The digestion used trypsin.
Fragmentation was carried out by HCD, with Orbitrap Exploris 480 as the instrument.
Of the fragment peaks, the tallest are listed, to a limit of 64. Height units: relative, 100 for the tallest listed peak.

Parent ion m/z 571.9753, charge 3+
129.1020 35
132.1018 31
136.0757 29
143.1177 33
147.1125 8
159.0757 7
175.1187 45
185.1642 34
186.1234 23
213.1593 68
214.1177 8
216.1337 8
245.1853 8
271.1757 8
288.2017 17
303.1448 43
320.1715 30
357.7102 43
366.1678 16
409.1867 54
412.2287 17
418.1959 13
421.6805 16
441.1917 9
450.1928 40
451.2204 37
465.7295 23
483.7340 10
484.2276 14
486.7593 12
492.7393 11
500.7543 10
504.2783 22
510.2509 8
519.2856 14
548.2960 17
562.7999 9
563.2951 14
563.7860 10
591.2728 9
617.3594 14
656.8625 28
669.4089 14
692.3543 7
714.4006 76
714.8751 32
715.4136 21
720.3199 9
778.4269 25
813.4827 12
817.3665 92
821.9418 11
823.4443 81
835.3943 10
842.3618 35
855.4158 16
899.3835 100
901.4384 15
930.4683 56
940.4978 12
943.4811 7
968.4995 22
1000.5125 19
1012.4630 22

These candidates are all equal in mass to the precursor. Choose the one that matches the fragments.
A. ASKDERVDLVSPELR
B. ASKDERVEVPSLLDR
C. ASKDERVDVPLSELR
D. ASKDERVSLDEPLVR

Result: C, ASKDERVDVPLSELR.

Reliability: 99%
Peak annotations: 159.08: b2+, 175.12: y1+, 271.18: y2-NH3+, 288.20: y2+, 357.71: y6++, 451.22: b8++, 500.75: b9++, 504.28: y4+, 519.29: y13+++, 548.30: y14+++, 617.36: y5+, 656.86: y11++, 714.40: y6+, 778.43: y13++, 813.48: y7+, 821.94: y14++, 901.44: b8+, 1000.51: b9+
Looks chimeric with: YRPQFYLR (2+), giving 320.17: b2+, 692.35: b5+, 823.44: y6+, 855.42: b6+, 968.50: b7+